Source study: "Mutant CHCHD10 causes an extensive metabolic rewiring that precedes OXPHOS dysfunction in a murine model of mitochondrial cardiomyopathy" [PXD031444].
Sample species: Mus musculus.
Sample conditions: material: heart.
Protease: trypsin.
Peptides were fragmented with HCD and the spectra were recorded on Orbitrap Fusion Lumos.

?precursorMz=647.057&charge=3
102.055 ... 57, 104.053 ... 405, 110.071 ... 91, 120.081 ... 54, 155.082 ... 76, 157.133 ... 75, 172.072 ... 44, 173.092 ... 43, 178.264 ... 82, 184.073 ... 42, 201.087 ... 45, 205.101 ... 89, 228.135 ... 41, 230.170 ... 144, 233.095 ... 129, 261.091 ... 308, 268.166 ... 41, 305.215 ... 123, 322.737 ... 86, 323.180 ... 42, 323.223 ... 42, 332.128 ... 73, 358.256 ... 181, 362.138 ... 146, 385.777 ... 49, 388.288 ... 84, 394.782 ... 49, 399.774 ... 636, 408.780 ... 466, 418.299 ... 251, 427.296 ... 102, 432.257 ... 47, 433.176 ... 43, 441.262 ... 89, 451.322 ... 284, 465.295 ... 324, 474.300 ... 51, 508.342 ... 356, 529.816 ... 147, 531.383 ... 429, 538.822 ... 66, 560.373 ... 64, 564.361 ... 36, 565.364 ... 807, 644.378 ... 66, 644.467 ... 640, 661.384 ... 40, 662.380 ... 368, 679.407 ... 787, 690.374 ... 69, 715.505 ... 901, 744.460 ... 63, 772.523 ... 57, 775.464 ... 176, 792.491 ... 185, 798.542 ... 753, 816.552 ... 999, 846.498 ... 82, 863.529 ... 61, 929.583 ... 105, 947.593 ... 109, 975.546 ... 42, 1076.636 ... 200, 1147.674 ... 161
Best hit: [TMTpro]-LLLATMEALNGGK[TMTpro] [very high, 99%]
PTMs: a TMTpro tag on the N-terminus and a TMTpro tag on K13
Elemental formula: C74[13C]14H153N17[15N]4O24S
Share of listed intensity explained: 73%
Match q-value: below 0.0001
From protein: Aldehyde dehydrogenase 1A1 (Aldh1a1, P24549)
Location: 101-113
Organism: Mus musculus
Stretches of unproven order: none
What each peak is:
451.322,y1
508.342,y2
565.364,y3
679.407,y4
792.491,y5
863.529,y6
418.299,b1
531.383,b2
644.467,b3
715.505,b4
816.552,b5
947.593,b6
1076.636,b7
1147.674,b8
662.380,y4-NH3
775.464,y5-NH3
846.498,y6-NH3
975.546,y7-NH3
798.542,b5-H2O
929.583,b6-H2O
155.082,AT-H2O internal
172.072,NG internal
173.092,AT internal
201.087,EA internal
205.101,TM-CO internal
228.135,LN internal
233.095,TM internal
261.091,ME internal
332.128,MEA internal
362.138,TME internal
433.176,ATME internal
102.055,Imm-E
104.053,Imm-M
305.215,cleaved tag